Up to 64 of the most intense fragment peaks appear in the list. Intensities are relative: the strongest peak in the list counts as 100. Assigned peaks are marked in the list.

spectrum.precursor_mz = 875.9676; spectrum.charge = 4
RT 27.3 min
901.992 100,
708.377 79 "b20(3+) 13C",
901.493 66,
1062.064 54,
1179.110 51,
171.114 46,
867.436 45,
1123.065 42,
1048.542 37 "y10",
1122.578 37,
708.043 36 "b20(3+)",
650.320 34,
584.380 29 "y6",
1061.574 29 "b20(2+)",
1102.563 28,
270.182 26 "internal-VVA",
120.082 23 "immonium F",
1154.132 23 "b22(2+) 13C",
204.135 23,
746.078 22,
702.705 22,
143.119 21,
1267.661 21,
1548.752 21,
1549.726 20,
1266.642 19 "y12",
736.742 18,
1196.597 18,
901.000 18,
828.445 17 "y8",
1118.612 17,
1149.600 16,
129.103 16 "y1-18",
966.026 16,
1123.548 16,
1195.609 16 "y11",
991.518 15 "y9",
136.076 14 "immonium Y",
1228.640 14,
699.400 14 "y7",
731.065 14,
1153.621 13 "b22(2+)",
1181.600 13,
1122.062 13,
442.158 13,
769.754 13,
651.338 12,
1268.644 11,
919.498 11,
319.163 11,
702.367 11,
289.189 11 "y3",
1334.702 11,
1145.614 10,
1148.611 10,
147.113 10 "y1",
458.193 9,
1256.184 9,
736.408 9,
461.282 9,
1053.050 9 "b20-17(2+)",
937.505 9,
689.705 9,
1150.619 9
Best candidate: LAVKN[Ammonia-loss]GVHDALKDHLIENNGIAFGYEDPVVAAK
Estimated confidence: 10%
Other candidates: LAVKNGVHDALKDHLIEN[Ammonia-loss]NGIAFGYEDPVVAAK, probability 10%; LAVKNGVHDALKDHLIENN[Ammonia-loss]GIAFGYEDPVVAAK, probability 10%; another sequence or form, probability 70%
The fragments leave the site open.
Measured neutral mass: 3499.841 Da

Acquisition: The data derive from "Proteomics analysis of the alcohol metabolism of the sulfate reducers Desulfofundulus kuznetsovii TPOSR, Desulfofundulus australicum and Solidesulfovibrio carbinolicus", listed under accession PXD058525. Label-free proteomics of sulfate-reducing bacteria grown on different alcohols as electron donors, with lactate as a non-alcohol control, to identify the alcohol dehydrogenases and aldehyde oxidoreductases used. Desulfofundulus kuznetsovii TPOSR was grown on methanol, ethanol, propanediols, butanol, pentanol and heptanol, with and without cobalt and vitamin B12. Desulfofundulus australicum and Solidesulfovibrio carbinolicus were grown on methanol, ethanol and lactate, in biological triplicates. Sample conditions: material: cells; genotype: wild type; treatment: electron donor: ethanol; dose: 20 mM; medium: sulfate basal medium with cobalt and vitamin B12; time: mid-exponential phase. Protease used: trypsin. MS instrument: Orbitrap Exploris 480 | fragmentation: HCD.